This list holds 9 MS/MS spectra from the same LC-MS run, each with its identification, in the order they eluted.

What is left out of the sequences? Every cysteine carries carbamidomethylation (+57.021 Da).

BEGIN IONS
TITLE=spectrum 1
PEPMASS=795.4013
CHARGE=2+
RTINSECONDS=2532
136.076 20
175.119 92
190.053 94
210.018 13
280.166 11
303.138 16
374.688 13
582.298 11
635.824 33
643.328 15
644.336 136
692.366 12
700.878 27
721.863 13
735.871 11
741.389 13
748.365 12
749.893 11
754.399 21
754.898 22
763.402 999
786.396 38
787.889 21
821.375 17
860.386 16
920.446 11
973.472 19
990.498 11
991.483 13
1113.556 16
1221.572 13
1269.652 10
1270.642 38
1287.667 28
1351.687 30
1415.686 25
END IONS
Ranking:
- [Acetyl]-M[Oxidation]IPTVIETSGRGDR, very likely
Assigned peaks: 175.119 = y1; 748.365 = y7; 374.688 = y7++; 990.498 = y9; 1287.667 = y12; 644.336 = y12++; 700.878 = y13++; 190.053 = b1; 303.138 = b2; 1415.686 = b13; 860.386 = y8-NH3; 973.472 = y9-NH3; 1269.652 = y12-H2O; 1270.642 = y12-NH3; 635.824 = y12-NH3++; 692.366 = y13-NH3++; 582.298 = b5-H2O; 1351.687 = b13-CH4SO; 763.402 = precursor-CH4SO++; 786.396 = precursor-H2O++

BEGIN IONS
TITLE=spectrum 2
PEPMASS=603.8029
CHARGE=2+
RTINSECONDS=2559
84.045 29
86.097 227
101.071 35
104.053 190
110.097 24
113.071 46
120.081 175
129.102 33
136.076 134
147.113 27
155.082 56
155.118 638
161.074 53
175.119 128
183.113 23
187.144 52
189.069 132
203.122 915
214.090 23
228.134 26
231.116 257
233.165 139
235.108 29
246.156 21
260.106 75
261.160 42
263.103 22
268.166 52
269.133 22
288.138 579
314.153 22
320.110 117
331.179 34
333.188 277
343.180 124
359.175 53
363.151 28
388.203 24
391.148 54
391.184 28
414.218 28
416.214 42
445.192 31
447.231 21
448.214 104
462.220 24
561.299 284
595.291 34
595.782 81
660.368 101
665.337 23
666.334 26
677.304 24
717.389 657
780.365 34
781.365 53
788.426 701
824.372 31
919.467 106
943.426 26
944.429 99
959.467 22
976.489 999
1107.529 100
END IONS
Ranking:
- VMGMAGVLDSAR, near certain
Assigned peaks: 175.119 = y1; 246.156 = y2; 333.188 = y3; 448.214 = y4; 561.299 = y5; 660.368 = y6; 717.389 = y7; 788.426 = y8; 919.467 = y9; 976.489 = y10; 1107.529 = y11; 231.116 = b2; 288.138 = b3; 959.467 = y10-NH3; 203.122 = a2; 595.291 = precursor-NH3++; 161.074 = internal-MG-CO; 189.069 = internal-MG; 228.134 = internal-AGV; 260.106 = internal-GMA; 320.110 = internal-MGM; 359.175 = internal-MAGV; 391.148 = internal-MGMA; 86.097 = immonium L/I; 104.053 = immonium M

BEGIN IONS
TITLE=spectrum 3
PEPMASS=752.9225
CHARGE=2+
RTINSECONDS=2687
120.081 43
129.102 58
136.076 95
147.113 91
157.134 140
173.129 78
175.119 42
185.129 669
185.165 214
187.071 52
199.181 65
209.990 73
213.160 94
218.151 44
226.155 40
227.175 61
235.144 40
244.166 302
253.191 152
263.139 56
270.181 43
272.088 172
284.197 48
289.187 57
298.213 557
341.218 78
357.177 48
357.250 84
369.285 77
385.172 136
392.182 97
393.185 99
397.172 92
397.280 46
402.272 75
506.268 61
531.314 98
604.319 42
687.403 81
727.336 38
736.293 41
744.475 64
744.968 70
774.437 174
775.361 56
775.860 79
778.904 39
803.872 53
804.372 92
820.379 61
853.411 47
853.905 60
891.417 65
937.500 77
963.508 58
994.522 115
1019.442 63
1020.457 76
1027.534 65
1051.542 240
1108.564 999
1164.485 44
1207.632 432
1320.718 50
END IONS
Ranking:
- IAIVGGGYSGVELAAK, near certain
Assigned peaks: 147.113 = y1; 218.151 = y2; 289.187 = y3; 402.272 = y4; 531.314 = y5; 687.403 = y7; 774.437 = y8; 937.500 = y9; 994.522 = y10; 1051.542 = y11; 1108.564 = y12; 1207.632 = y13; 604.319 = y13++; 1320.718 = y14; 185.129 = b2; 298.213 = b3; 397.280 = b4; 129.102 = y1-H2O; 157.134 = a2; 369.285 = a4; 185.165 = internal-IV-CO; 213.160 = internal-IV; 270.181 = internal-IVG; 284.197 = internal-AIV; 341.218 = internal-AIVG; 136.076 = immonium Y

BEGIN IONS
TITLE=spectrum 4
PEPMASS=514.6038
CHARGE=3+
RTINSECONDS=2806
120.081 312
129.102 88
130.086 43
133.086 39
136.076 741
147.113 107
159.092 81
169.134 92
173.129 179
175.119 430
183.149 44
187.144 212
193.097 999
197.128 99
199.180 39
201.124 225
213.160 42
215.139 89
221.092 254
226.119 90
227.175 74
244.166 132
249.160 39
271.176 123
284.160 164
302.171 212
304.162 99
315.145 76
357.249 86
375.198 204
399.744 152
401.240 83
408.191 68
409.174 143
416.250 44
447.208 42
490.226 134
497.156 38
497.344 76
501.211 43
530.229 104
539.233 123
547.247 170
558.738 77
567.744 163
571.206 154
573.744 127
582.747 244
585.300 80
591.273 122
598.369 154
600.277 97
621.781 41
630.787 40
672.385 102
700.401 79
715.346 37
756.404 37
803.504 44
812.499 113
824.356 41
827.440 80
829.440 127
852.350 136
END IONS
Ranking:
- ADWQVIEGNITAPK, very likely
Assigned peaks: 147.113 = y1; 244.166 = y2; 416.250 = y4; 700.401 = y7; 829.440 = y8; 501.211 = b4; 600.277 = b5; 129.102 = y1-H2O; 130.086 = y1-NH3; 159.092 = immonium W

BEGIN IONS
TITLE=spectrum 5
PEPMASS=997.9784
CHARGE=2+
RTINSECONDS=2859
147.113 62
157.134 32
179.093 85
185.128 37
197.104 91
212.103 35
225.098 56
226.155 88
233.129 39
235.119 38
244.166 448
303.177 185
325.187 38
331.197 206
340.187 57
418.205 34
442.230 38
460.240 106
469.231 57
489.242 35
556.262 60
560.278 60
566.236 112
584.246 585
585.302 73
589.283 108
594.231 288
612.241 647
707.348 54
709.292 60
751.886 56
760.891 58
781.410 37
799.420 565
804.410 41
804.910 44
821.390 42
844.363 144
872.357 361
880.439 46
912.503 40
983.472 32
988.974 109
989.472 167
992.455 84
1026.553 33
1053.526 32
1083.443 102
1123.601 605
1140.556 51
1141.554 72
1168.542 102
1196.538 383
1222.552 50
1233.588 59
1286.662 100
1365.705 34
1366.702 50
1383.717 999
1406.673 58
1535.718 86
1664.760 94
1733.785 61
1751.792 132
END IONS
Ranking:
- [Gln->pyro-Glu]-QFESHPYPNIPIEESPK, near certain
Assigned peaks: 147.113 = y1; 244.166 = y2; 331.197 = y3; 460.240 = y4; 589.283 = y5; 799.420 = y7; 912.503 = y8; 1026.553 = y9; 1123.601 = y10; 1286.662 = y11; 1383.717 = y12; 760.891 = y13++; 804.410 = y14++; 612.241 = b5; 709.292 = b6; 872.357 = b7; 1196.538 = b10; 1406.673 = b12; 1535.718 = b13; 1664.760 = b14; 1751.792 = b15; 226.155 = y2-H2O; 442.230 = y4-H2O; 781.410 = y7-H2O; 1365.705 = y12-H2O; 751.886 = y13-H2O++; 594.231 = b5-H2O; 1733.785 = b15-H2O; 584.246 = a5; 844.363 = a7; 1168.542 = a10; 988.974 = precursor-H2O++; 989.472 = precursor-NH3++; 197.104 = internal-SH-CO; 212.103 = internal-PN; 225.098 = internal-SH; 235.119 = internal-HP; 325.187 = internal-PNI; 340.187 = internal-PIE; 469.231 = internal-PIEE; 556.262 = internal-PIEES; 585.302 = internal-PYPNI; 804.910 = y14++ 13C; 1366.702 = y12-H2O 13C

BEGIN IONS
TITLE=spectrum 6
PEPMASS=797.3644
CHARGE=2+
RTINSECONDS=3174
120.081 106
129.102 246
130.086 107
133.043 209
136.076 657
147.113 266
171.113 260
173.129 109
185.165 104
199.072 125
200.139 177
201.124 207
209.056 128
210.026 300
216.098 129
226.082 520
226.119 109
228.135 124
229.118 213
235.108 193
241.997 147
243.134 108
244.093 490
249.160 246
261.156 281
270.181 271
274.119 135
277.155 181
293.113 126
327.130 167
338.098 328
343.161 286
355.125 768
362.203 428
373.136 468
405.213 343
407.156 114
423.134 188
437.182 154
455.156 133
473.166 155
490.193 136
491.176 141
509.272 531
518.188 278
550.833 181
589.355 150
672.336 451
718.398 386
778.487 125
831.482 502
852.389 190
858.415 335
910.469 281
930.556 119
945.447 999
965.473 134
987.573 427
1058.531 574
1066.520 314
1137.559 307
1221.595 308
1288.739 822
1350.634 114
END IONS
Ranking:
- ENEYLSWYFTNK, near certain
Assigned peaks: 147.113 = y1; 261.156 = y2; 362.203 = y3; 509.272 = y4; 672.336 = y5; 858.415 = y6; 945.447 = y7; 1058.531 = y8; 1221.595 = y9; 1350.634 = y10; 244.093 = b2; 373.136 = b3; 129.102 = y1-H2O; 130.086 = y1-NH3; 226.082 = b2-H2O; 355.125 = b3-H2O; 518.188 = b4-H2O; 216.098 = a2; 173.129 = internal-LS-CO; 201.124 = internal-LS; 249.160 = internal-YL-CO; 274.119 = internal-SW; 277.155 = internal-YL; 293.113 = internal-EY; 407.156 = internal-NEY; 437.182 = internal-SWY; 120.081 = immonium F; 136.076 = immonium Y

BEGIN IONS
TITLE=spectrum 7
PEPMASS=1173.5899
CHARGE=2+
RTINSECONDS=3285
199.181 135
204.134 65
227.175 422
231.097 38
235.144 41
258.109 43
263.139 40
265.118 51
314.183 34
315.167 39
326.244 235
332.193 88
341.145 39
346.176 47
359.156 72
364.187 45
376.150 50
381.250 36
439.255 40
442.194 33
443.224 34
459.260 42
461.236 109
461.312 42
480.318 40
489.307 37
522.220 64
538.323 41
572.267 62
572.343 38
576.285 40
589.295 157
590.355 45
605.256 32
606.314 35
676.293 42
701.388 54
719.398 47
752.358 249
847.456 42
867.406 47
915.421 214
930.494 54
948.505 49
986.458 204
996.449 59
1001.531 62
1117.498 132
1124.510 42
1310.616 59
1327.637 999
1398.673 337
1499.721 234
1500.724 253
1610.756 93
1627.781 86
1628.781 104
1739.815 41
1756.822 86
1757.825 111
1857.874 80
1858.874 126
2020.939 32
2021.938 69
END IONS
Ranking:
- LLVYTEQTAPLMAYYQEQGK, near certain
Assigned peaks: 204.134 = y2; 332.193 = y3; 461.236 = y4; 589.295 = y5; 752.358 = y6; 915.421 = y7; 986.458 = y8; 1117.498 = y9; 1327.637 = y11; 1398.673 = y12; 1499.721 = y13; 1627.781 = y14; 1756.822 = y15; 1857.874 = y16; 2020.939 = y17; 227.175 = b2; 326.244 = b3; 489.307 = b4; 590.355 = b5; 719.398 = b6; 847.456 = b7; 948.505 = b8; 314.183 = y3-H2O; 315.167 = y3-NH3; 443.224 = y4-H2O; 572.267 = y5-NH3; 1310.616 = y11-NH3; 1610.756 = y14-NH3; 572.343 = b5-H2O; 701.388 = b6-H2O; 930.494 = b8-H2O; 1001.531 = b9-H2O; 199.181 = a2; 461.312 = a4; 231.097 = internal-TE; 235.144 = internal-VY-CO; 258.109 = internal-EQ; 263.139 = internal-VY; 265.118 = internal-YT; 341.145 = internal-TEQ-H2O; 346.176 = internal-VYT-H2O; 359.156 = internal-TEQ; 364.187 = internal-VYT; 522.220 = internal-YTEQ; 576.285 = internal-PLMAY; 1500.724 = y13 13C; 1628.781 = y14 13C; 1757.825 = y15 13C; 1858.874 = y16 13C; 2021.938 = y17 13C

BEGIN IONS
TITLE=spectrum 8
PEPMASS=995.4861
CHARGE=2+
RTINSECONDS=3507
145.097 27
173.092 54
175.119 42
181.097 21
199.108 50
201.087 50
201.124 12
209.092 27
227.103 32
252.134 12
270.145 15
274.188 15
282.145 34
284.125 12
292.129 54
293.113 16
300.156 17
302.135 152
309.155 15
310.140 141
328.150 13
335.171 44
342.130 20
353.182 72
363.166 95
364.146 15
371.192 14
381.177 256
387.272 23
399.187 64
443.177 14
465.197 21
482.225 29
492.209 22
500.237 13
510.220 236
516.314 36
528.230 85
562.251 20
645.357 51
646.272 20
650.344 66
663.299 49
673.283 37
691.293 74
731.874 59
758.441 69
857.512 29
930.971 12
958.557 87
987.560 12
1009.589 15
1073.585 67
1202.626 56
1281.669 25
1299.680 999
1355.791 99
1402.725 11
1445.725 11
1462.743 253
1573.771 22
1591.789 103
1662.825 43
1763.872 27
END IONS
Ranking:
- EPTAEYPEDTVIEELVR, near certain
Assigned peaks: 175.119 = y1; 274.188 = y2; 387.272 = y3; 516.314 = y4; 645.357 = y5; 758.441 = y6; 857.512 = y7; 958.557 = y8; 1073.585 = y9; 1202.626 = y10; 1299.680 = y11; 650.344 = y11++; 1462.743 = y12; 731.874 = y12++; 1591.789 = y13; 1662.825 = y14; 1763.872 = y15; 930.971 = y16++; 227.103 = b2; 328.150 = b3; 399.187 = b4; 528.230 = b5; 691.293 = b6; 1281.669 = y11-H2O; 1445.725 = y12-NH3; 1573.771 = y13-H2O; 209.092 = b2-H2O; 310.140 = b3-H2O; 381.177 = b4-H2O; 510.220 = b5-H2O; 673.283 = b6-H2O; 199.108 = a2; 300.156 = a3; 371.192 = a4; 500.237 = a5; 663.299 = a6; 145.097 = internal-TA-CO; 173.092 = internal-TA; 201.087 = internal-AE; 201.124 = internal-TV; 252.134 = internal-PTA-H2O; 270.145 = internal-PTA; 284.125 = internal-TAE-H2O; 293.113 = internal-EY; 302.135 = internal-TAE; 342.130 = internal-PED; 443.177 = internal-PEDT; 465.197 = internal-TAEY; 562.251 = internal-PTAEY

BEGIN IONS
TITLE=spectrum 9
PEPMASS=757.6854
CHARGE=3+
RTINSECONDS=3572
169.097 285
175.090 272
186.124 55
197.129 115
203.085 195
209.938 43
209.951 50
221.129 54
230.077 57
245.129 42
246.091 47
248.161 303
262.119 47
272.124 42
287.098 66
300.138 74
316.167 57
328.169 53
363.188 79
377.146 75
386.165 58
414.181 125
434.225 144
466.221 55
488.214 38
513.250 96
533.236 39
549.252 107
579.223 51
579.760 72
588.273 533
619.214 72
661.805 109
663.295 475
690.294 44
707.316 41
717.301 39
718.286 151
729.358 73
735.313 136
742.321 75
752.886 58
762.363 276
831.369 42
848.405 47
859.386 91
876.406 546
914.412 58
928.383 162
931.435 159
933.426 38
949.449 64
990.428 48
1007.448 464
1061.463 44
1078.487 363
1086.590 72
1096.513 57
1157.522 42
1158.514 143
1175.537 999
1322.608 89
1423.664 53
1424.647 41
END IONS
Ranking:
- AMFNDGVLTFPAMNVNDADTK, near certain
Assigned peaks: 248.161 = y2; 363.188 = y3; 434.225 = y4; 549.252 = y5; 663.295 = y6; 762.363 = y7; 876.406 = y8; 1007.448 = y9; 1078.487 = y10; 1175.537 = y11; 588.273 = y11++; 1322.608 = y12; 661.805 = y12++; 1423.664 = y13; 203.085 = b2; 579.223 = b5; 735.313 = b7; 848.405 = b8; 949.449 = b9; 1096.513 = b10; 859.386 = y8-NH3; 990.428 = y9-NH3; 1061.463 = y10-NH3; 1157.522 = y11-H2O; 1158.514 = y11-NH3; 579.760 = y11-NH3++; 619.214 = b6-NH3; 717.301 = b7-H2O; 718.286 = b7-NH3; 831.369 = b8-NH3; 931.435 = b9-H2O; 175.090 = a2; 707.316 = a7; 169.097 = internal-PA; 230.077 = internal-ND; 245.129 = internal-FP; 246.091 = internal-MN; 262.119 = internal-FN; 272.124 = internal-DGV; 287.098 = internal-NDG; 300.138 = internal-PAM; 316.167 = internal-FPA; 377.146 = internal-FND; 386.165 = internal-NDGV; 414.181 = internal-PAMN; 513.250 = internal-PAMNV

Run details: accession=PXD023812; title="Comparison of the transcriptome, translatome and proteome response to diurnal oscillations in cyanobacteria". Source species: Synechocystis sp. PCC 6803 substr. GT-I. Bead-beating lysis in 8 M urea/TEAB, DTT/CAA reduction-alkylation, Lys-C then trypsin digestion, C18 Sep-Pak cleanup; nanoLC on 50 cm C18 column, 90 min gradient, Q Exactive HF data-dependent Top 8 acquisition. Conditions of this sample: strain: PCC 6803 substrain GT-I; material: cells; medium: BG-11; setting: turbidostat photobioreactor, artificial day-night light regime, 7% CO2. The proteins had been digested by trypsin. Mass spectrometer Q Exactive HF, fragmentation HCD.